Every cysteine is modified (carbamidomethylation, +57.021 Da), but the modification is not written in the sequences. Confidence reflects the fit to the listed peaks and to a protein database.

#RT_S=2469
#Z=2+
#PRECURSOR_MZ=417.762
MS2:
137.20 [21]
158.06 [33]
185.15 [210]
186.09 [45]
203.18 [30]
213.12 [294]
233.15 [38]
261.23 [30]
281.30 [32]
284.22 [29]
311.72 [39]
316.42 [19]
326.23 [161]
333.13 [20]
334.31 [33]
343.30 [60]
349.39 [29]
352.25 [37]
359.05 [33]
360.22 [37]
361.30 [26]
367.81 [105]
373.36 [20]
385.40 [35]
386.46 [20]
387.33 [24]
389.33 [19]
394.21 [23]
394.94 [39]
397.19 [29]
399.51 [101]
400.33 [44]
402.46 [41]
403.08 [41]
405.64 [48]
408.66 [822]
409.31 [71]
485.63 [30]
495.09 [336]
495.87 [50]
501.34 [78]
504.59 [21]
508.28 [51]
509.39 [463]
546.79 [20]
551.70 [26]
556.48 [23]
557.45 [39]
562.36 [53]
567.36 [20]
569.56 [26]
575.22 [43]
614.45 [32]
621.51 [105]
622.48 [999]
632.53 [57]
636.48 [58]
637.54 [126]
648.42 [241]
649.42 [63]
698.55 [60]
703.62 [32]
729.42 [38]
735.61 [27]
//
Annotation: 284.22 [y2 +EK(+8.01)], 509.39 [y5 +PAG], 622.48 [y6 +I], 735.61 [y7 +I], 213.12 [b2 +VI], 326.23 [b3 +I], 137.20 [y1-H2O], 394.21 [y4-H2O], 185.15 [a2], 408.66 [parent-H2O++]
Match: VIIPAGEK(+8.01) (strong, 90%)
PTMs: a heavy SILAC label on K8; Theoretical neutral mass: 833.5102 Da; Protein's organism: Staphylococcus aureus

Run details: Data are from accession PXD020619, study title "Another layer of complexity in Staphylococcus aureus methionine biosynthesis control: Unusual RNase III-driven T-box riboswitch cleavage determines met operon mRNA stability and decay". The specimen is from Staphylococcus aureus subsp. aureus str. Newman. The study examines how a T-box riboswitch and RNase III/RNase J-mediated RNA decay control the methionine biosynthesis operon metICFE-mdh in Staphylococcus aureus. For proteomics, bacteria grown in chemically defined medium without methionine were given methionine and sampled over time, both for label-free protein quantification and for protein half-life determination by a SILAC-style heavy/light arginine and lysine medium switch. The digestion used trypsin. The fragmentation method was CID. Fragments were measured at unit resolution, so match them within 0.5 m/z.